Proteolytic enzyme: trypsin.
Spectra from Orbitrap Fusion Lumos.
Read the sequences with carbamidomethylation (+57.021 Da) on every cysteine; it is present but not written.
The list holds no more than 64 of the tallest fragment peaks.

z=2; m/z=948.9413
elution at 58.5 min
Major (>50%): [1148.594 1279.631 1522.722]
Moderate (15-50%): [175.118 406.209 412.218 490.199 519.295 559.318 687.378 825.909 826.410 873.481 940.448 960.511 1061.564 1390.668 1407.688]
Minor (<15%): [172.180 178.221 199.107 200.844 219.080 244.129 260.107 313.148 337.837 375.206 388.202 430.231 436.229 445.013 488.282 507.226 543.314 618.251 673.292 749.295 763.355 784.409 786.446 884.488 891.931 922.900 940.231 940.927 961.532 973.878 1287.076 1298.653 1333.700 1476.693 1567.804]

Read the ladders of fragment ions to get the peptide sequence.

At charge 2+, a precursor m/z of 948.9413 gives a neutral mass of 1895.868 Da.

y series | from C-terminus | start H2O + H+ (19.018):
y1 175.118: +156.100 = R
y(n) 488.282: +313.164 = a stretch that the mass alone does not identify
y(n) 559.318: +71.036 = A
y(n) 687.378: +128.060 = Q
y(n) 786.446: +99.068 = V
y(n) 873.481: +87.035 = S
y(n) 960.511: +87.030 = S
y(n) 1061.564: +101.053 = T
y(n) 1148.594: +87.030 = S
y(n) 1279.631: +131.037 = M
y(n) 1407.688: +128.057 = Q
y(n) 1522.722: +115.034 = D
The gap from the last y ion to the whole peptide (MH+) is 374.15, which corresponds to a stretch that the mass alone does not identify

The b ladder begins at 1.007 (a proton) and is read from the N-terminus:
b(n) 490.199: +489.192 = a stretch that the mass alone does not identify
b(n) 618.251: +128.052 = Q
b(n) 749.295: +131.044 = M

These singly charged ions give only part of the sequence: [374.15 Da]DQMSTSSVQA[313.164 Da]R.

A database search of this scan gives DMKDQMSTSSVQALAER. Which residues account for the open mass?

The gap of 374.15 is DMK, calculated 374.162.
The gap of 313.164 is LAE, calculated 313.164.
Calculated mass 1895.872 Da; observed 1895.868 Da.

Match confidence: very high, 99%
Peak identities: [(175.118, "y1"), (219.080, "a2"), (244.129, "KD internal"), (260.107, "QM internal"), (488.282, "y4"), (490.199, "b4"), (559.318, "y5"), (618.251, "b5"), (687.378, "y6"), (749.295, "b6"), (786.446, "y7"), (825.909, "y15^2"), (826.410, "y15^2 isotope"), (873.481, "y8"), (960.511, "y9"), (1061.564, "y10"), (1148.594, "y11"), (1279.631, "y12"), (1390.668, "y13-17"), (1407.688, "y13"), (1522.722, "y14")]